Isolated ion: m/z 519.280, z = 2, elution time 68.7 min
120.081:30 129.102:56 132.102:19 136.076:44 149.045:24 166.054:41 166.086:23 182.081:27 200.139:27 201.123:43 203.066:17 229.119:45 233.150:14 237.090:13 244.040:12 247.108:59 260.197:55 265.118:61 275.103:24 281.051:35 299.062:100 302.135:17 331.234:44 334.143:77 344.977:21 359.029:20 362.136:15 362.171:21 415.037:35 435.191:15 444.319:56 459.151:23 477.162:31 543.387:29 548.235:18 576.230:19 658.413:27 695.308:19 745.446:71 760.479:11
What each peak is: {"132.102": "y1", "260.197": "y2", "331.234": "y3", "444.319": "y4", "543.387": "y5", "658.413": "y6", "745.446": "y7", "275.103": "b2-H2O", "362.136": "b3-H2O", "477.162": "b4-H2O", "576.230": "b5-H2O", "265.118": "a2", "302.135": "SDV internal", "136.076": "imm Y"}
Putative peptide: EYSDVLAKL
Confidence in the match: 99%
Mods: none; Formula: C47H76N10O16; Theoretical neutral mass: 1036.5441 Da; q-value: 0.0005; From protein: Transcription factor Gibbin (AHDC1, Q5TGY3); Residues: 611-619; Stretches of unproven order: E1-Y2

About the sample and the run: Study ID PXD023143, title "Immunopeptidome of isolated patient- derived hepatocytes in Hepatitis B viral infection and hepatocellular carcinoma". In terms of species, the sample is from Homo sapiens. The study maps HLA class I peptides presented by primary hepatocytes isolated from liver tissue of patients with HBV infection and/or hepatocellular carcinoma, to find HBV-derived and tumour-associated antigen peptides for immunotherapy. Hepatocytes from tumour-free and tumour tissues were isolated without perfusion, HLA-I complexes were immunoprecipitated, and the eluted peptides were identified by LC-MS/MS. Recorded for this sample: extract: HLA-I bound peptides (immunoprecipitation). Proteolytic digestion was not part of the sample preparation. The instrument in this experiment was Orbitrap Fusion Lumos; ions were fragmented by HCD.